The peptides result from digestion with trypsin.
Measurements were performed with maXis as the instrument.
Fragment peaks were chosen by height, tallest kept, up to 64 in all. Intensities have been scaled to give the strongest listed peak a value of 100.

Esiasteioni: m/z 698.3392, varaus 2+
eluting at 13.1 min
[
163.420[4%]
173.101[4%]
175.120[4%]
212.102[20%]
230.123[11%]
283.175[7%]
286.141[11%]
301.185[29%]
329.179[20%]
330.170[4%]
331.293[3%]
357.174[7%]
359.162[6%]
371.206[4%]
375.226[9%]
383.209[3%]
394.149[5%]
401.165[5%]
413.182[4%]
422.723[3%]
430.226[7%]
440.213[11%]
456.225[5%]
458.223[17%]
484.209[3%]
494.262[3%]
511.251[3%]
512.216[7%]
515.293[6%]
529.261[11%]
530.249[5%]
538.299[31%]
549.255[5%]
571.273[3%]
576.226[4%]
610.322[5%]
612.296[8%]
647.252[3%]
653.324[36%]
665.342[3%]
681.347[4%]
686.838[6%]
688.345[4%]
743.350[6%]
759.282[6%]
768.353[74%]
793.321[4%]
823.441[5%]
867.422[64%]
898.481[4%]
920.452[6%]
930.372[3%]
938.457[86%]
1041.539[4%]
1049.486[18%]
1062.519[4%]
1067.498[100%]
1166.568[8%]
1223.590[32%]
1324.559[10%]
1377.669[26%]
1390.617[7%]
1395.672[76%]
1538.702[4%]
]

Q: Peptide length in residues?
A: Its length is 13 residues.

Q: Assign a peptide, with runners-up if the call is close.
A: ATGVEAVDDYTVR
Match probability: 99%
Could also be: none in contention

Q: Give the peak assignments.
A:
175.120  y1
212.102  b3-H2O
286.141  int GVE
301.185  a4
329.179  b4
357.174  int GVEA
401.165  int AVDD
430.226  a5
440.213  b5-H2O
458.223  b5
511.251  b6-H2O
529.261  b6
538.299  y4
610.322  b7-H2O
612.296  y11^2
653.324  y5
743.350  b8
768.353  y6
867.422  y7
920.452  y8-H2O
938.457  y8
1049.486  y9-H2O
1067.498  y9
1166.568  y10
1223.590  y11
1395.672  precursor

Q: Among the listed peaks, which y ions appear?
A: y1, y4, y5, y6, y7, y8, y9, y10 and y11.